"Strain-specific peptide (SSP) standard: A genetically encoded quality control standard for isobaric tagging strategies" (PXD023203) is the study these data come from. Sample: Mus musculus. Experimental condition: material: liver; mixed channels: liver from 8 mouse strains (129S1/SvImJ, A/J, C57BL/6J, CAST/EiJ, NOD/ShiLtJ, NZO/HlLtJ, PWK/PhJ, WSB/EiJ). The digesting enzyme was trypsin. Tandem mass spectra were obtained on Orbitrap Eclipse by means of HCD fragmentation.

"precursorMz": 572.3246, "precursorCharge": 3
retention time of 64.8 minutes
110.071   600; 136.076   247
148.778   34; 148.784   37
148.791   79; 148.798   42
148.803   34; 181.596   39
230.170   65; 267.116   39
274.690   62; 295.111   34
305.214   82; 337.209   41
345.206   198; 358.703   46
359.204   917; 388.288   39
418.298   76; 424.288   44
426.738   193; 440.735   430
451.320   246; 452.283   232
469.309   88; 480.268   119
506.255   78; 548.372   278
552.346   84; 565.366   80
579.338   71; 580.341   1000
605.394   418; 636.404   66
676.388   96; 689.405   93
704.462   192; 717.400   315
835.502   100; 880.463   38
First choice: (+304.21)-FQHYMVGPK(+304.21) (prob. 0.99)
Mods: a TMTpro tag on the N-terminus and a TMTpro tag on K9 | Theoretical neutral mass: 1713.9522 Da | Error: -0.1 ppm | Share of listed intensity explained: 79% | Bond coverage: 8 of 8 | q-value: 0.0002 | Species: Mus musculus | Precursor neutral mass: 1713.952 Da
Peak annotations:
110.071   600 <immonium H>; 136.076   247 <immonium Y>
148.778   34 <unknown>; 148.784   37 <unknown>
148.791   79 <unknown>; 148.798   42 <unknown>
148.803   34 <unknown>; 181.596   39 <unknown>
230.170   65 <unknown>; 267.116   39 <int YM-CO>
274.690   62 <y2(2+)>; 295.111   34 <int YM>
305.214   82 <whole tag>; 337.209   41 <unknown>
345.206   198 <unknown>; 358.703   46 <unknown>
359.204   917 <b3(2+)>; 388.288   39 <unknown>
418.298   76 <unknown>; 424.288   44 <a1>
426.738   193 <unknown>; 440.735   430 <b4(2+)>
451.320   246 <y1>; 452.283   232 <b1>
469.309   88 <unknown>; 480.268   119 <unknown>
506.255   78 <b5(2+)>; 548.372   278 <y2>
552.346   84 <a2>; 565.366   80 <unknown>
579.338   71 <unknown>; 580.341   1000 <b2>
605.394   418 <y3>; 636.404   66 <unknown>
676.388   96 <unknown>; 689.405   93 <a3>
704.462   192 <y4>; 717.400   315 <b3>
835.502   100 <y5>; 880.463   38 <b4>